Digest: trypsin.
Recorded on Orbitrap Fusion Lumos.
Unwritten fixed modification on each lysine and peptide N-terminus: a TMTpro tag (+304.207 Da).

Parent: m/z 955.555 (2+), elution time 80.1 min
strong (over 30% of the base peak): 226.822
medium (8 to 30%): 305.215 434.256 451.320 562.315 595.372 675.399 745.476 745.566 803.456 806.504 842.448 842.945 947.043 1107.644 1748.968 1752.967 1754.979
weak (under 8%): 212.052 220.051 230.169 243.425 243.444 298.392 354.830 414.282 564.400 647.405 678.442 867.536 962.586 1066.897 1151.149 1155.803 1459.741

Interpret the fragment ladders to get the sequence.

For precursor m/z 955.555 and charge 2+: neutral mass 1909.095 Da.

y ladder from the C-terminus, baseline water + proton = 19.018:
y1 451.320: +432.302 = K(+304.21)
y2 564.400: +113.080 = L/I
y3 678.442: +114.042 = N
y4 806.504: +128.062 = Q
y 1107.644: +301.140 = unidentified residues
End of the y ladder to MH+: 802.46 = unidentified residues

Here is the b series, read from the N-terminus and starting from a proton (1.007):
b1 434.256: +433.249 = E with the terminal +304.21
b2 562.315: +128.059 = Q
b3 675.399: +113.084 = L/I
b4 803.456: +128.057 = Q

Reading, N- to C-terminus: EQLQ[301.140]QNLK (unresolved stretches are given as masses). Leu and Ile weigh the same, so both are written L.

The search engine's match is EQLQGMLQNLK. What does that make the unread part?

GML accounts for the 301.140 gap (calc. 301.146).
The whole peptide comes to 1909.095 Da, against 1909.095 measured.

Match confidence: near certain
Marked peaks:
451.32	y1
564.40	y2
678.44	y3
806.50	y4
1107.64	y7
434.26	b1
562.32	b2
675.40	b3
803.46	b4
647.41	a3
947.04	precursor-NH3 2+
305.22	tag ion